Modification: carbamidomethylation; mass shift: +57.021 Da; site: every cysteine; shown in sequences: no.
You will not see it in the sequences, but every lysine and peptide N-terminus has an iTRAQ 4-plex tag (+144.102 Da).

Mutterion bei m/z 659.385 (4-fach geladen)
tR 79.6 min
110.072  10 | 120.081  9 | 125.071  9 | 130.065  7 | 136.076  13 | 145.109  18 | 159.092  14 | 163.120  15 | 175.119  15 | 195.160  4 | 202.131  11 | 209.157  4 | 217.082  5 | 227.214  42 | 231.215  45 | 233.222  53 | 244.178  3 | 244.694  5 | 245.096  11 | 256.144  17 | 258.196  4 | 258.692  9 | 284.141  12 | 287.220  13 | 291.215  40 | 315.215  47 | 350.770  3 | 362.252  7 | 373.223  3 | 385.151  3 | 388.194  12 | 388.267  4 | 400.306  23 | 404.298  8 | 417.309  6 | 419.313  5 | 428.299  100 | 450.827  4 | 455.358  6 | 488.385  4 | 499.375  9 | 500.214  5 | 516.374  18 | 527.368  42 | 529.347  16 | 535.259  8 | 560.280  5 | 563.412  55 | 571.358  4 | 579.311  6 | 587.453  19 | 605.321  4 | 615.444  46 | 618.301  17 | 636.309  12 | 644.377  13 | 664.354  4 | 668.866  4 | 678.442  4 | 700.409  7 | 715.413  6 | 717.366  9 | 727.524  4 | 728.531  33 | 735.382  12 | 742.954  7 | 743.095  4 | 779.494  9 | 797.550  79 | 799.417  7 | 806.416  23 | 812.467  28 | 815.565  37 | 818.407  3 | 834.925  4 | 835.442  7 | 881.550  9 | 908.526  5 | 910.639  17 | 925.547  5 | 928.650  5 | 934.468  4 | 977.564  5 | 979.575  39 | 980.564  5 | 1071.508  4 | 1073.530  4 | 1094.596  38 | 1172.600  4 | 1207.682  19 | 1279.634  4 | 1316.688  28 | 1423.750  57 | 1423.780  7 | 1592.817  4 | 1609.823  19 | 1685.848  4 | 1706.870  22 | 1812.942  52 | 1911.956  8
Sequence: KVVLSLPWSEIN(+0.98)AETDKK
Match probability: 99%
Modified residues: deamidation on N12
Chemical formula: C109[13C]12H200N26[15N]4O34
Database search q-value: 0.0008
From protein: Trigger factor (tig, Q5F915)
Location: 14-31
Neutral mass: 2633.511 Da
Stretches of unproven order: none
Peaks accounted for:
* 145.109 = cleaved tag
* 159.092 = imm W
* 209.157 = b1++
* 258.692 = b2++
* 291.215 = y1+
* 417.309 = b1+
* 488.385 = a2+
* 500.214 = int. PWSE
* 516.374 = b2+
* 563.412 = y2+
* 587.453 = a3+
* 615.444 = b3+
* 668.866 = y9++
* 678.442 = y3+
* 728.531 = b4+
* 779.494 = y4+
* 797.550 = b5-H2O+
* 815.565 = b5+
* 908.526 = y5+
* 910.639 = b6-H2O+
* 928.650 = b6+
* 979.575 = y6+
* 1094.596 = y7+
* 1207.682 = y8+
* 1423.750 = y10+
* 1592.817 = y11-NH3+
* 1609.823 = y11+
* 1706.870 = y12+

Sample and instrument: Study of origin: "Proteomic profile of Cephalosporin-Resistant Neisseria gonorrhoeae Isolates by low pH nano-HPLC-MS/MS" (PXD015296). The biological source of the sample is Neisseria gonorrhoeae. The study compares the whole-cell proteomes of three extended-spectrum cephalosporin-resistant Neisseria gonorrhoeae clinical isolates with the susceptible reference strain ATCC 49226 to explore resistance mechanisms. All four strains were labelled with iTRAQ 4plex, mixed, and fractionated by high-pH reversed-phase chromatography before low-pH nano-LC-MS/MS. Sample conditions: material: cells; medium: GC agar; time: 20 h growth; extract: whole-cell lysate, tryptic peptides; itraq channels: reference strain ATCC 49226 (114) and three cephalosporin-resistant clinical isolates (115, 116, 117). Cleaved with trypsin. Data were collected on Q Exactive.